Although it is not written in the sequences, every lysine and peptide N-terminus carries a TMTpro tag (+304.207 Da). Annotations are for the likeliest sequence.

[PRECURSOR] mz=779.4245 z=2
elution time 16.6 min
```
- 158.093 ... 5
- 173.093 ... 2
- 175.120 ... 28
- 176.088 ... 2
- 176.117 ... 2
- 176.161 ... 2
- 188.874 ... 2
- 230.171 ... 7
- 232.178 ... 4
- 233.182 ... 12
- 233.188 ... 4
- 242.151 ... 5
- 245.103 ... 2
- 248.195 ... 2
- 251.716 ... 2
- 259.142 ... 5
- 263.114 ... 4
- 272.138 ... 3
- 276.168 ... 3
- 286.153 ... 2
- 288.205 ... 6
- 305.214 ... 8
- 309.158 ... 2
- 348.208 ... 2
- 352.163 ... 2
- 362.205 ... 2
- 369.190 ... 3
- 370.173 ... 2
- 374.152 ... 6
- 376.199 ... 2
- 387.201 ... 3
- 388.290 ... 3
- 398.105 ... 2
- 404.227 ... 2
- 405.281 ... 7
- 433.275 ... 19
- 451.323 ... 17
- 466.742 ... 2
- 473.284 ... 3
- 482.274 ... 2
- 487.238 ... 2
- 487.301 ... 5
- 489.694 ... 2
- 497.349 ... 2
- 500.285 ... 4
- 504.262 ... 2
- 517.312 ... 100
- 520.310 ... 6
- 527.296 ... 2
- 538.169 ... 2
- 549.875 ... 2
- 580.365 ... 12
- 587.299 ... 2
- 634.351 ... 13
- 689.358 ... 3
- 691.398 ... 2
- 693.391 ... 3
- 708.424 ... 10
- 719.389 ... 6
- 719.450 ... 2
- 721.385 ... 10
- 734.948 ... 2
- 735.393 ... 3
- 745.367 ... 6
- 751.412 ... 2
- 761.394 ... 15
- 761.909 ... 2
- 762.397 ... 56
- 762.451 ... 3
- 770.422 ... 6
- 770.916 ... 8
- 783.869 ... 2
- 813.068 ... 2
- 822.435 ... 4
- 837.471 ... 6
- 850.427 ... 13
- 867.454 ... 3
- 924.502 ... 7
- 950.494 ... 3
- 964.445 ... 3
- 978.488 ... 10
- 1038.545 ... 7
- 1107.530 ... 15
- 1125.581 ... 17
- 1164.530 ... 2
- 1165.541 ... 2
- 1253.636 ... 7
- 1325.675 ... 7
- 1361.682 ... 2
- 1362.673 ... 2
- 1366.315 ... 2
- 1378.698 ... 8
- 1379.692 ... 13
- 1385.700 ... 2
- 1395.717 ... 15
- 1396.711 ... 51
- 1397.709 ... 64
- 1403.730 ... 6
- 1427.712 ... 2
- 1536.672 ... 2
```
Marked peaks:
433.275 b1
1125.581 y7
451.323 y1
1107.530 b7
850.427 b5
634.351 b3
580.365 y2
978.488 b6
721.385 b4
708.424 y3
305.214 intact tag
770.916 parent-NH3²⁺
405.281 a1
1038.545 y6
924.502 y5
837.471 y4
770.422 parent-H2O²⁺
520.310 b2
822.435 a5
693.391 a4
950.494 a6
691.398 y3-NH3
Rank 1: QSNSEQEK
Reliability: almost certain, 99%
Alternatives: none found
Modifications: only the fixed ones
Theoretical neutral mass: 1556.8291 Da
Precursor mass error: +3.4 ppm
Matched intensity: 26%
Backbone bonds with an ion: 7 of 7
Protein match: Inter-alpha-trypsin inhibitor heavy chain H5 (Itih5, Q8BJD1)
Location: 591-598
Order not shown by the fragments: none

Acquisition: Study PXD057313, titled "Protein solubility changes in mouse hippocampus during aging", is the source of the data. Taxonomy: Mus musculus. Recorded for this sample: run type: fraction series; material: hippocampus; fraction: 27. The digest was prepared with trypsin. The mass spectrometer used was Orbitrap Exploris 480, with HCD as the fragmentation method.